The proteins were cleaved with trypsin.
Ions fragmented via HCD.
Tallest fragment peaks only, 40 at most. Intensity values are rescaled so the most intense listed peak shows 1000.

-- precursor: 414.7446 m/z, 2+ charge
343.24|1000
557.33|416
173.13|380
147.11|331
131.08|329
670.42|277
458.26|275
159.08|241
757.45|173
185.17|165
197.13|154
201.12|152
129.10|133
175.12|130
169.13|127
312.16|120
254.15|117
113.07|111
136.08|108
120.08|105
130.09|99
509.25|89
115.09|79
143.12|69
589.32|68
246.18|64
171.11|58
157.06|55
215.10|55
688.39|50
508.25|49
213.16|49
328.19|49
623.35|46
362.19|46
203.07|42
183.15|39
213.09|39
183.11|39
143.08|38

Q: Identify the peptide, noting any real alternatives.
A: ASLVDPVK (prob. 99%)

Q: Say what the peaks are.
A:
mz,ion
129.10,y1-H2O
130.09,y1-NH3
131.08,a2
147.11,y1
159.08,b2
169.13,int(PV-CO)
173.13,int(SL-CO)
183.11,int(SL-H2O)
185.17,int(LV-CO)
197.13,int(PV)
201.12,int(SL)
213.09,int(DP)
213.16,int(LV)
215.10,int(VD)
246.18,y2
254.15,b3-H2O
312.16,int(VDP)
328.19,int(LVD)
343.24,y3
458.26,y4
557.33,y5
670.42,y6
757.45,y7

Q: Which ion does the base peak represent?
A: At m/z 343.24 the ion is y3, which denotes the last 3 residues (PVK), charge 1+.

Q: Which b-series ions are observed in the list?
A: b2.